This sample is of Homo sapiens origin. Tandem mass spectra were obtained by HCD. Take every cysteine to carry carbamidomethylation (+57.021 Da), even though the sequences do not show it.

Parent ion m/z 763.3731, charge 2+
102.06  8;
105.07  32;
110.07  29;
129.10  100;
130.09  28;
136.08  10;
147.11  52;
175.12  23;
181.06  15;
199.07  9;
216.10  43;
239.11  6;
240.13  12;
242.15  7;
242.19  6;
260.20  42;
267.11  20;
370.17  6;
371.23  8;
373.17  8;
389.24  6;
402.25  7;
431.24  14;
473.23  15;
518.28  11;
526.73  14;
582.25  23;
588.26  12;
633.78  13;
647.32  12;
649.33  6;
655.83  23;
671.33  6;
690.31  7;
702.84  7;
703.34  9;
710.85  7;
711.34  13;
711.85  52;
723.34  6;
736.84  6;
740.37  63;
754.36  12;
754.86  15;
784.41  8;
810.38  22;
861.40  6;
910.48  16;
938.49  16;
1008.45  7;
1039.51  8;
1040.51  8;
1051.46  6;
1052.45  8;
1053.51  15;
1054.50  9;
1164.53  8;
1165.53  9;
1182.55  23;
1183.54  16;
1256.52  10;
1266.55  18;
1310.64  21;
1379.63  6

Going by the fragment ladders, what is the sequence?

The precursor appears at m/z 763.3731 with charge 2+; its neutral mass is 1524.732 Da.

y series, reading in from the C-terminus, initial value water plus a proton (19.018):
y1 147.11: +128.09 = K
y2 260.20: +113.09 = L/I
y3 389.24: +129.04 = E
y4 518.28: +129.04 = E
y5 647.32: +129.04 = E
y6 810.38: +163.06 = Y
y7 938.49: +128.11 = K
y8 1053.51: +115.02 = D
y9 1182.55: +129.04 = E
y10 1310.64: +128.09 = K
How far from the last y ion to MH+? 215.10 = possibly N + T, or Q + S

b ions in order from the N-terminus, measured from a proton (1.007):
b2 216.10: +215.09 = possibly N + T, or Q + S
b4 473.23: +257.13 = possibly A + W, or E + K, or R + T
b5 588.26: +115.03 = D
b? 1008.45: +420.19 = a gap (residues unknown)
b? 1266.55: +258.10 = possibly E + E
b? 1379.63: +113.08 = L/I
Subtracting water and the last b ion from MH+: 128.10 = K

Partial sequence: {215.09}KEDKYEEELK. Mass does not tell L from I, so L stands for either.

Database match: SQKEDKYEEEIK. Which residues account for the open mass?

The gap of 215.09 is SQ, calculated 215.091.
The whole peptide comes to 1524.731 Da, against 1524.732 measured.

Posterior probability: 99%
Annotation: imm(E) 102.06, y1-H2O+ 129.10, y1-NH3+ 130.09, imm(Y) 136.08, y1+ 147.11, b2-NH3+ 199.07, b2+ 216.10, y2-H2O+ 242.19, y2+ 260.20, y3-H2O+ 371.23, internal-KED 373.17, y3+ 389.24, b4+ 473.23, y4+ 518.28, b5+ 588.26, b10++ 633.78, y5+ 647.32, y10++ 655.83, b11++ 690.31, y11-H2O++ 710.85, y11-NH3++ 711.34, prec-H2O++ 754.36, prec-NH3++ 754.86, y6+ 810.38, b7-H2O+ 861.40, y7+ 938.49, b8+ 1008.45, y8+ 1053.51, y9-H2O+ 1164.53, y9-NH3+ 1165.53, y9+ 1182.55, b10+ 1266.55, y10+ 1310.64, b11+ 1379.63